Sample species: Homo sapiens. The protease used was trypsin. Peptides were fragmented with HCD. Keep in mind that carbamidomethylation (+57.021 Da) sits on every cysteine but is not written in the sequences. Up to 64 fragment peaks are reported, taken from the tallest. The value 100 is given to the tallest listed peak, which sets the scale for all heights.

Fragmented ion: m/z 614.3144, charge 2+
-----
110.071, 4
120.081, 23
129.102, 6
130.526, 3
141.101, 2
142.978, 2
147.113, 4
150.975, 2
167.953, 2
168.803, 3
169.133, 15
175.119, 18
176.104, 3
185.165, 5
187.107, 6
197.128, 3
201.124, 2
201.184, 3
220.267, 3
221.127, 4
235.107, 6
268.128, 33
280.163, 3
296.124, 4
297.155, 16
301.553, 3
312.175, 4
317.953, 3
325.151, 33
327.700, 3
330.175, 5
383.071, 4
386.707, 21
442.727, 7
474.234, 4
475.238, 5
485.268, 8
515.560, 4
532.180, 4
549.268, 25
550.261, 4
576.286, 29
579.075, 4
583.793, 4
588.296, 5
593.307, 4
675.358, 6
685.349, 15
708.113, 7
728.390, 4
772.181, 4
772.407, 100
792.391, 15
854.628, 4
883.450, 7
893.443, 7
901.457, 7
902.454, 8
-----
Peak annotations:
| m/z | ion |
|---|---|
| 175.119 | y1 |
| 312.175 | y2 |
| 475.238 | y3 |
| 576.286 | y4 |
| 675.358 | y5 |
| 772.407 | y6 |
| 386.707 | y6^2 |
| 901.457 | y7 |
| 883.450 | y7-H2O |
| 110.071 | Imm-H |
Putative peptide: [Acetyl]-NGLEPVTYHR (highly likely)
Modified residues: acetylation on the N-terminus | Elemental formula: C54H82N16O17 | Calculated monoisotopic mass: 1226.6044 Da | Cleavages seen: 7 of 9 | Protein's organism: Homo sapiens | Measured neutral mass: 1226.614 Da | Order not fixed by the main ion series: N1-L3